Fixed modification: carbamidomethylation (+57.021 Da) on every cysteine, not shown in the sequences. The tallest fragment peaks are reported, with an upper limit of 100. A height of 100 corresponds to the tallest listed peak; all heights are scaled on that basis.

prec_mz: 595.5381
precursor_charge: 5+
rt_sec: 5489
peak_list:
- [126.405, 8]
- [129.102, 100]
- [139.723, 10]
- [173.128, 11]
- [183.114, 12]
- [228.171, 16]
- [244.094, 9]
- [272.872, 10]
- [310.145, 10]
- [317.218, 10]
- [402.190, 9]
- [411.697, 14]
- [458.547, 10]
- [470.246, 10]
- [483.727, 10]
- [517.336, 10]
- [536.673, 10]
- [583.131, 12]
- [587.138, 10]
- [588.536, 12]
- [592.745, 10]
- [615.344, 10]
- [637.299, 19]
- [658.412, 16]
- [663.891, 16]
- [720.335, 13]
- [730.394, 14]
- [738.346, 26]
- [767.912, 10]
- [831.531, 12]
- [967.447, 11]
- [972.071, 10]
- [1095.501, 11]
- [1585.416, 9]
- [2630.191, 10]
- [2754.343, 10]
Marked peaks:
317.218  y3 +KIG
517.336  y5 +TV
831.531  y8 +SKV
663.891  y13^2
637.299  b5
738.346  b6 +T
967.447  b8 +TQ
1095.501  b9 +Q
767.912  b13^2
310.145  b5-H2O^2
720.335  b6-H2O
Candidate sequences:
* DTRYTTTQQVVKLIGSHTISKVTVKIG (confidence 0.90)
Modifications: none; Chemical formula: C131H225N37O41; Calculated monoisotopic mass: 2972.6659 Da; Explained intensity: 29%; Cleavages seen: 9 of 26; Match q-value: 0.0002; Measured neutral mass: 2972.654 Da; Order not shown by the fragments: D1-T5, T7-Q8, V10-L13, G15-I19, S20-V22, T23-V24, K25-G27

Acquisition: Proteins were cut into peptides with Asp-N. The spectra come from Orbitrap Exploris 480, and fragmentation was by HCD.